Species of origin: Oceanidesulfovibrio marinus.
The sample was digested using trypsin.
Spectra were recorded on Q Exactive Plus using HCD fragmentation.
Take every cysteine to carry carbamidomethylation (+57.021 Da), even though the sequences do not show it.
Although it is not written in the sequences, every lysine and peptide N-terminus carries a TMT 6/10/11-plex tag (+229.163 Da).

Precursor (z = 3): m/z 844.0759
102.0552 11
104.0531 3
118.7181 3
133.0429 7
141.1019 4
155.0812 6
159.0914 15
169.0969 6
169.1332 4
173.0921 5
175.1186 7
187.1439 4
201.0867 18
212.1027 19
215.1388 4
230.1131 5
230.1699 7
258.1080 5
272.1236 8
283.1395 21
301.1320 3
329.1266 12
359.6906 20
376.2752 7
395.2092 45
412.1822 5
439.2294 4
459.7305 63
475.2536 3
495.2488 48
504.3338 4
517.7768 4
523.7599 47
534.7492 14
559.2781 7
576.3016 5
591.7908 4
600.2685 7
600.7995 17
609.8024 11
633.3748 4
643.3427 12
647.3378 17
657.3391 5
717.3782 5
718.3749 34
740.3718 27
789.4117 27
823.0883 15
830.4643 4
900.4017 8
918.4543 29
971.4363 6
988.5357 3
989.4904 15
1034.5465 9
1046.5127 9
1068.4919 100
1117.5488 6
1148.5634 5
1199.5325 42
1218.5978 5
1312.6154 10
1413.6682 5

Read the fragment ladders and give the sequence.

The neutral mass of the precursor (m/z 844.0759, 3+) is 2529.206 Da.

Reading from the C-terminal end, the y series starts at water plus a proton (19.018):
y1 175.1186: +156.1008 = R
y3 439.2294: +264.1108 = a mass that would fit T + Y
y 740.3718: +301.1424 = an open gap
y 900.4017: +160.0299 = C(+57.02)
y 971.4363: +71.0346 = A
y 1068.4919: +97.0556 = P
y 1199.5325: +131.0406 = M
y 1312.6154: +113.0829 = L/I
y 1413.6682: +101.0528 = T
MH+ - last y ion: 1116.54 = an open gap

b series, read from the N-terminus, starting from a proton (1.007):
b2 475.2536: +474.2463 = a mass that would fit M + N, after taking off the terminal +229.16
b3 576.3016: +101.0480 = T
b4 647.3378: +71.0362 = A
b5 718.3749: +71.0371 = A
b6 789.4117: +71.0368 = A
b7 918.4543: +129.0426 = E
b8 989.4904: +71.0361 = A
b9 1046.5127: +57.0223 = G
b10 1117.5488: +71.0361 = A
b11 1218.5978: +101.0490 = T

Combined: <gap 474.2463>TAAAEAGATLMPAC<gap 301.1424><gap 264.1108>R. These steps give only the mass of each gap. Mass does not tell L from I, so L stands for either.

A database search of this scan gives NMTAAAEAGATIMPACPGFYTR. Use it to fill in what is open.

474.2463 Da is [TMT6plex]-NM, whose residues add up to 474.246.
301.1424 Da is PGF, whose residues add up to 301.143.
264.1108 Da is YT, whose residues add up to 264.111.
Calculated mass 2529.202 Da; observed 2529.206 Da.

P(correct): 0.99
Ions assigned:
m/z 102.0552: immonium E
m/z 104.0531: immonium M
m/z 133.0429: immonium C(cam)
m/z 141.1019: int(PA-CO)
m/z 155.0812: int(PG)
m/z 169.0969: int(PA)
m/z 173.0921: int(TA)
m/z 175.1186: y1
m/z 187.1439: int(TI-CO)
m/z 201.0867: int(AE)
m/z 212.1027: int(GAT-H2O)
m/z 215.1388: int(TI)
m/z 230.1131: int(GAT)
m/z 230.1699: cleaved tag
m/z 258.1080: int(EAG)
m/z 272.1236: int(AAE)
m/z 329.1266: int(PAC)
m/z 439.2294: y3
m/z 475.2536: b2
m/z 534.7492: y9++
m/z 559.2781: b3-NH3
m/z 576.3016: b3
m/z 600.2685: y10++
m/z 647.3378: b4
m/z 718.3749: b5
m/z 740.3718: y6
m/z 789.4117: b6
m/z 900.4017: y7
m/z 918.4543: b7
m/z 971.4363: y8
m/z 989.4904: b8
m/z 1046.5127: b9
m/z 1068.4919: y9
m/z 1117.5488: b10
m/z 1199.5325: y10
m/z 1218.5978: b11
m/z 1312.6154: y11
m/z 1413.6682: y12